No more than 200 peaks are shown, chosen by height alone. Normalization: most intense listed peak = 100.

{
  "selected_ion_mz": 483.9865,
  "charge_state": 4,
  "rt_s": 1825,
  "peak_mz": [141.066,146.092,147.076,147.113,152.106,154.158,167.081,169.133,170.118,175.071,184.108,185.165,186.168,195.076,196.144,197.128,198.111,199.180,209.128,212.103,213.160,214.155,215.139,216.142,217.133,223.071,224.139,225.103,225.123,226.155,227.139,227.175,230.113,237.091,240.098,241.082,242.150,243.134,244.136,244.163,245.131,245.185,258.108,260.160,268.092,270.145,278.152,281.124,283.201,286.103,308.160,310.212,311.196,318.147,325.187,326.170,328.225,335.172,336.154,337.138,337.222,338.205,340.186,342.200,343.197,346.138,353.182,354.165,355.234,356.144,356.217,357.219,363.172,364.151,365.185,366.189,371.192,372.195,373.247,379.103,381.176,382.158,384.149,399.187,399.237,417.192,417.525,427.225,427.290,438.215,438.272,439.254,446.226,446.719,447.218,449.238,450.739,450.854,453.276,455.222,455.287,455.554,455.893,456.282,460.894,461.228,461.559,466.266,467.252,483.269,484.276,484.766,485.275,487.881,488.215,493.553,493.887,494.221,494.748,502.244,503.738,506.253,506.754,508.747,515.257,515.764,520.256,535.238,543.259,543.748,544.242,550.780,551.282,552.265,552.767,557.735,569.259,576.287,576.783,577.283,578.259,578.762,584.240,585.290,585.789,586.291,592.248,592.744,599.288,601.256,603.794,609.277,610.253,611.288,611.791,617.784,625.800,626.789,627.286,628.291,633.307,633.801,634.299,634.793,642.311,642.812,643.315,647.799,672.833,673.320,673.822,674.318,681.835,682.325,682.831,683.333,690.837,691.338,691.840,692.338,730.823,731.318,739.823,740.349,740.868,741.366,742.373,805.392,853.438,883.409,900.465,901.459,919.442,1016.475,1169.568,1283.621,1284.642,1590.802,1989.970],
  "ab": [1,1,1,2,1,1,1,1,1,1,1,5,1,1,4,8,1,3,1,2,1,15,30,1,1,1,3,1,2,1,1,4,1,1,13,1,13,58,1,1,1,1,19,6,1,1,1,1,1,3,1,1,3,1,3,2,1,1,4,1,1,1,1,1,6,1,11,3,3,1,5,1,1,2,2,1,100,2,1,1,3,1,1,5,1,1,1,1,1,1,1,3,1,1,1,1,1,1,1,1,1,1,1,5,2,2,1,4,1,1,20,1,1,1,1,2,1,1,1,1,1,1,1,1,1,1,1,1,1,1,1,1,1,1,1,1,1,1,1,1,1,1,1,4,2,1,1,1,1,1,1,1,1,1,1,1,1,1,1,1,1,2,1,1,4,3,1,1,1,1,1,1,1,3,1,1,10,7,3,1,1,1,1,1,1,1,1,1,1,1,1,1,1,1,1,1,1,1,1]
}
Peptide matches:
#1 LEIVPNS(+79.97)AEERLHSMK	99%
PTMs: phosphorylation on S7
Molecular formula: C79H134N23O29PS
Precursor mass error: -0.4 ppm
Intensity explained: 32%
Bonds covered: 10 of 15
Source protein: Alpha-S1-casein (CSN1S1, P02662)
Location: 124-139
Protein's organism: Bos taurus
Peptide ends: one end was not made by the enzyme
Residues whose order the peaks leave open: L1-E2, P5-S7, E10-L12
Fragment matches: 147.113 [y1], 215.139 [a2], 216.142 [a2 13C], 225.123 [b2-H2O], 243.134 [b2], 244.136 [b2 13C], 278.152 [y2], 310.212 [int. IVP], 328.225 [a3], 338.205 [b3-H2O], 342.200 [int. EIV], 356.217 [b3], 357.219 [b3 13C], 365.185 [y3], 366.189 [y3 13C], 379.103 [int. PNS(+79.97)], 399.237 [int. ERL], 427.290 [a4], 439.254 [int. EIVP], 450.739 [y7^2], 455.287 [b4], 493.553 [y12^3], 493.887 [y12^3 13C], 494.221 [y12^3 13C2], 502.244 [y4], 506.253 [y8-H2O^2], 506.754 [y8-H2O^2 13C], 515.257 [y8^2], 550.780 [y9^2], 551.282 [y9^2 13C], 585.290 [y10-H3PO4^2], 585.789 [y10-H3PO4^2 13C], 586.291 [y10-H3PO4^2 13C2], 642.311 [y11-H3PO4^2], 642.812 [y11-H3PO4^2 13C], 643.315 [y11-H3PO4^2 13C2], 690.837 [y12-H3PO4^2], 691.338 [y12-H3PO4^2 13C], 691.840 [y12-H3PO4^2 13C2], 692.338 [y12-H3PO4^2 13C3], 730.823 [y12-H2O^2], 739.823 [y12^2], 900.465 [y7], 1169.568 [y10-H3PO4], 1283.621 [y11-H3PO4]

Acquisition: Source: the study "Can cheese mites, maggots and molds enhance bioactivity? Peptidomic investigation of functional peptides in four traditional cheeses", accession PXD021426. Organisms in this study: Bos taurus and Ovis aries. Cheese shaken and sonicated in water at 40 °C, centrifuged, Folch extraction and C18 SPE, filtered; nanoLC on Magic C18 column, 60-min gradient, Q Exactive Plus data-dependent HCD MS/MS. Sample details: material: cheese; extract: water extract, Folch upper phase, C18 SPE peptides. Proteins were subjected to digestion with trypsin.